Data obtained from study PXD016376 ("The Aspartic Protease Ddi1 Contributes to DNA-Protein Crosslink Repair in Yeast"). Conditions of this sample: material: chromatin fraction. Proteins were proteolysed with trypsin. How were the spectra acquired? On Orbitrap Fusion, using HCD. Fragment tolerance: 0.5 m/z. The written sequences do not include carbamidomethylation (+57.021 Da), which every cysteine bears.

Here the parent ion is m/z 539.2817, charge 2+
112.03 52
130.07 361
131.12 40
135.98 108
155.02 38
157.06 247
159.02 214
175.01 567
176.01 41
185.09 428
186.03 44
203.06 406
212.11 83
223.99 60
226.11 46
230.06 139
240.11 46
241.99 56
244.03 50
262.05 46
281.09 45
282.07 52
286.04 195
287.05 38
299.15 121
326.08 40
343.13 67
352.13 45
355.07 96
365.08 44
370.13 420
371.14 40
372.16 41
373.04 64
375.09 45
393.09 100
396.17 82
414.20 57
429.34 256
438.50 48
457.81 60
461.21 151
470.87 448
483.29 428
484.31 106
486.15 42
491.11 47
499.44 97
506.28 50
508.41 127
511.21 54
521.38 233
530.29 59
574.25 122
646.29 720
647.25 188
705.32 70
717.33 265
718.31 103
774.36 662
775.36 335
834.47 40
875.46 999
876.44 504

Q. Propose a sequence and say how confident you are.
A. TTTGAYIANR[Label:13C(6)15N(4)] (confidence 0.99)

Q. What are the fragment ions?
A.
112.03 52 none
130.07 361 none
131.12 40 none
135.98 108 Imm-Y
155.02 38 none
157.06 247 none
159.02 214 none
175.01 567 a2
176.01 41 none
185.09 428 y1
186.03 44 none
203.06 406 b2
212.11 83 none
223.99 60 none
226.11 46 none
230.06 139 none
240.11 46 none
241.99 56 none
244.03 50 none
262.05 46 none
281.09 45 y2-H2O
282.07 52 y2-NH3
286.04 195 b3-H2O
287.05 38 none
299.15 121 y2
326.08 40 none
343.13 67 b4-H2O
352.13 45 y3-H2O
355.07 96 none
365.08 44 none
370.13 420 y3
371.14 40 y3 isotope
372.16 41 none
373.04 64 none
375.09 45 none
393.09 100 none
396.17 82 none
414.20 57 b5-H2O
429.34 256 y8-H2O++
438.50 48 none
457.81 60 none
461.21 151 none
470.87 448 none
483.29 428 y4
484.31 106 y4 isotope
486.15 42 none
491.11 47 none
499.44 97 none
506.28 50 none
508.41 127 none
511.21 54 none
521.38 233 none
530.29 59 precursor-H2O++
574.25 122 none
646.29 720 y5
647.25 188 y5 isotope
705.32 70 none
717.33 265 y6
718.31 103 y6 isotope
774.36 662 y7
775.36 335 y7 isotope
834.47 40 none
875.46 999 y8
876.44 504 y8 isotope

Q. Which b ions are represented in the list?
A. b2.

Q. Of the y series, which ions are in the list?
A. y1, y2, y3, y4, y5, y6, y7 and y8.

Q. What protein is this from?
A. Proteasome subunit beta type-1 (PRE3, P38624), residues 39 to 48.